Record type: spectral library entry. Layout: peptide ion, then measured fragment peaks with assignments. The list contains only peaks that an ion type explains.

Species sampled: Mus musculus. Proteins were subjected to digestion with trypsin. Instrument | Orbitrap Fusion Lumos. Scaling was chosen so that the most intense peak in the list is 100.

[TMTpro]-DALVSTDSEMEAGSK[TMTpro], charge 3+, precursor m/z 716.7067
102.056 <15%> [imm E]
104.053 <16%> [imm M]
199.074 <10%> [internal-TD-H2O]
217.082 <18%> [internal-TD]
286.105 <15%> [internal-STD-H2O]
304.115 <9%> [internal-STD]
305.216 <15%> [intact tag]
420.245 <10%> [b1]
451.326 <32%> [y1]
491.281 <25%> [b2]
538.357 <13%> [y2]
576.371 <10%> [a3]
595.374 <46%> [y3]
604.363 <100%> [b3]
666.423 <32%> [y4]
703.436 <84%> [b4]
772.452 <16%> [b5-H2O]
790.472 <29%> [b5]
795.464 <10%> [y5]
1006.542 <12%> [b7]
1222.644 <10%> [b9]
Reliability: confident, 99%